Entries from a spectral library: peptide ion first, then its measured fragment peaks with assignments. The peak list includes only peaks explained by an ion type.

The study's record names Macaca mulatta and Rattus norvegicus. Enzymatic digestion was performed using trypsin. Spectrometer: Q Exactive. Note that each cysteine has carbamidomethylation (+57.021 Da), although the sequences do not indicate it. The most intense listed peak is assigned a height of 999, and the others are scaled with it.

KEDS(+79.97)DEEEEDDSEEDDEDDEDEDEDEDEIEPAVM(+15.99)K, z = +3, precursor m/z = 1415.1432
MZ=561.303, i=999, assignment=y5
MZ=497.304, i=345, assignment=y5-CH4SO
MZ=690.345, i=288, assignment=y6
MZ=294.146, i=267, assignment=y2
MZ=672.333, i=159, assignment=y6-H2O
MZ=393.214, i=108, assignment=y3
MZ=1171.364, i=104, assignment=b9
MZ=944.341, i=103, assignment=b8-H3PO4
MZ=1073.381, i=95, assignment=b9-H3PO4
MZ=489.145, i=91, assignment=int. EEDD
MZ=1047.498, i=87, assignment=y9
MZ=815.306, i=87, assignment=b7-H3PO4
MZ=1291.569, i=84, assignment=y11
MZ=360.101, i=81, assignment=int. EDD
MZ=803.427, i=78, assignment=y7
MZ=913.277, i=74, assignment=b7
MZ=1401.412, i=72, assignment=b11
MZ=1535.632, i=61, assignment=y13
MZ=415.197, i=59, assignment=int. PAVM(+15.99)
MZ=1042.317, i=58, assignment=b8
MZ=1746.526, i=57, assignment=b14
MZ=1188.410, i=55, assignment=b10-H3PO4
MZ=784.234, i=53, assignment=b6
MZ=1286.394, i=53, assignment=b10
MZ=1779.698, i=50, assignment=y15
MZ=932.472, i=49, assignment=y8
MZ=557.217, i=49, assignment=b5-H3PO4
MZ=342.091, i=49, assignment=int. EDD-H2O
MZ=655.192, i=48, assignment=b5
MZ=1303.441, i=48, assignment=b11-H3PO4
MZ=686.259, i=48, assignment=b6-H3PO4
MZ=464.249, i=45, assignment=y4
MZ=626.347, i=42, assignment=y6-CH4SO
MZ=1420.613, i=40, assignment=y12
MZ=1390.471, i=40, assignment=b12-H3PO4
MZ=1648.564, i=39, assignment=b14-H3PO4
MZ=1519.521, i=38, assignment=b13-H3PO4
MZ=1227.568, i=38, assignment=y11-CH4SO
MZ=1861.549, i=35, assignment=b15
MZ=1176.542, i=34, assignment=y10
MZ=374.117, i=22, assignment=int. DEE
MZ=329.216, i=22, assignment=y3-CH4SO
MZ=1488.437, i=21, assignment=b12
MZ=868.466, i=20, assignment=y8-CH4SO
Match confidence: highly likely, 90%